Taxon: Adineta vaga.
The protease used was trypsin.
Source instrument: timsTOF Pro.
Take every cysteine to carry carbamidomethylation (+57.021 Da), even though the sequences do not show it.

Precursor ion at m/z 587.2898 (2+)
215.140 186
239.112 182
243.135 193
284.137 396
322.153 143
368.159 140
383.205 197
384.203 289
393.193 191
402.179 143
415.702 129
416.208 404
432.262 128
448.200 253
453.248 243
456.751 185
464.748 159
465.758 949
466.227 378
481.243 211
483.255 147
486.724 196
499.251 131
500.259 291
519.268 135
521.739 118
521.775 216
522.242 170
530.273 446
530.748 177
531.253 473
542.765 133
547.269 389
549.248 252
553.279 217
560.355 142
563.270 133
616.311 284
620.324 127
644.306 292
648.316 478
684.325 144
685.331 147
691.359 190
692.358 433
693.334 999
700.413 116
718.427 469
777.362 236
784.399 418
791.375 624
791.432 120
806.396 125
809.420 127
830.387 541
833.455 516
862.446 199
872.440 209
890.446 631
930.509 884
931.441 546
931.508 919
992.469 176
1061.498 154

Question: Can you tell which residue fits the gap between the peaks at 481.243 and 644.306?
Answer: The spacing of 163.063 matches tyrosine (Y), whose residue mass is 163.063.

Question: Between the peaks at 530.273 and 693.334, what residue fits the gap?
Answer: Spacing 163.061 -> tyrosine (Y), residue mass 163.063.

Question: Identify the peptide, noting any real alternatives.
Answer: {"IETHYFVHGA": "very high"}

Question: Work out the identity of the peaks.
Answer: a2 at 215.140 | b2 at 243.135 | y3 at 284.137 | internal ETH at 368.159 | y4 at 383.205 | internal FVH at 384.203 | internal THY at 402.179 | y7 2+ at 415.702 | internal HYF at 448.200 | a4 at 453.248 | y8 2+ at 466.227 | b4 at 481.243 | y9-H2O 2+ at 521.739 | y5 at 530.273 | y9 2+ at 530.748 | b9 2+ at 542.765 | internal HYFV at 547.269 | internal THYF at 549.248 | a5 at 616.311 | b5 at 644.306 | y6 at 693.334 | b6 at 791.375 | a7 at 862.446 | b7-H2O at 872.440 | b7 at 890.446 | y8 at 931.441

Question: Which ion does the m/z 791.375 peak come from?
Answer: m/z 791.375 is due to b6, that is, the first 6 residues (IETHYF), charge 1+.

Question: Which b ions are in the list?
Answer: b2, b4, b5, b6, b7 and b9.

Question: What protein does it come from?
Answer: Proline iminopeptidase (EDS130_LOCUS34629, A0A815IVT0, Adineta ricciae), residues 243 to 252; the same sequence is also encoded elsewhere (other genes: 1).